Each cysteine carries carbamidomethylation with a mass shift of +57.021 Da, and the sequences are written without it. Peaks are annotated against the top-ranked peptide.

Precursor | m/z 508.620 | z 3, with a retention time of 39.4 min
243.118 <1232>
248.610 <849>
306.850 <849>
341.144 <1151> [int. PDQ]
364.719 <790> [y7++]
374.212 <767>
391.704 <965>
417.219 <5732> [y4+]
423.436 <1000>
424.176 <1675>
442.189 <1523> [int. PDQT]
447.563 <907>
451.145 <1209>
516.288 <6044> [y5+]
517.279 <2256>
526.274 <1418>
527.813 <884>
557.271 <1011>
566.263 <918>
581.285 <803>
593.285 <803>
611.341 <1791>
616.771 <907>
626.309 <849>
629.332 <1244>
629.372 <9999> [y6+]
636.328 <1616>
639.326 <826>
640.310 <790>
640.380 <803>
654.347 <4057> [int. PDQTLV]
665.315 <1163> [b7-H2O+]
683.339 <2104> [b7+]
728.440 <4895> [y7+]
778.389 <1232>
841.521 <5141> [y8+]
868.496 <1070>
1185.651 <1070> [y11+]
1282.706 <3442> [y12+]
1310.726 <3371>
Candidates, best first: {"GLAPDQTLVLVNGAR": "very high, 99%"}
Modifications: none
Calculated mass: 1522.8467 Da
Explained intensity: 60%
Bond coverage: 7 of 14
Source protein: TonB-dependent outer membrane receptor (CCNA_01738, A0A0H3C848)
Protein's organism: Caulobacter vibrioides
Measured neutral mass: 1522.838 Da
Stretches of unproven order: G1-A3, D5-T7, N12-R15

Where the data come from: The sample was taken from Caulobacter vibrioides NA1000. Recorded for this sample: strain: NA1000; medium: PYE. Protease: trypsin. The instrument used was timsTOF Pro.